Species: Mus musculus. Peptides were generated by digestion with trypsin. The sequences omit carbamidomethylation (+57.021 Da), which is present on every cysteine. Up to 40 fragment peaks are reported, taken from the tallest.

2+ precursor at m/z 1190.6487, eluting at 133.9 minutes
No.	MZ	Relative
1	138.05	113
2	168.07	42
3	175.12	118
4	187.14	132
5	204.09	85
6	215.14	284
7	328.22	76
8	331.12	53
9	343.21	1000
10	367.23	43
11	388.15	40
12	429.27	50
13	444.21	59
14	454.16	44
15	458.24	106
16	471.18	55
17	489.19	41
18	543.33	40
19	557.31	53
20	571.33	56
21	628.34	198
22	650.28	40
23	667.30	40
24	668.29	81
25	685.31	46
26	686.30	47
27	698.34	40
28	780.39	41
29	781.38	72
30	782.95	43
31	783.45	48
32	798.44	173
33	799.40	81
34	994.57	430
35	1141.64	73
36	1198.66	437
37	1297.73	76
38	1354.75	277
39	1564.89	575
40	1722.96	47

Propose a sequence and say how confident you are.
TLITNDGTPLGVGFPVGIAVDPAR [very high]

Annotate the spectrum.
y1 at 175.12, a2 at 187.14, b2 at 215.14, b3 at 328.22, int. TND at 331.12, y3 at 343.21, int. PLGV at 367.23, int. TNDG at 388.15, b4 at 429.27, int. ITND at 444.21, y4 at 458.24, y5 at 557.31, int. PLGVGF at 571.33, y6 at 628.34, b7-NH3 at 698.34, y16^2+ at 782.95, y16^2+ isotope at 783.45, y10 at 994.57, y11 at 1141.64, y12 at 1198.66, y13 at 1297.73, y14 at 1354.75, y16 at 1564.89, y18 at 1722.96

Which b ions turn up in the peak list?
b2, b3 and b4.

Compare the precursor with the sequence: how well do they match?
Taking 1190.6472 as the calculated m/z, the error equals +1.3 ppm.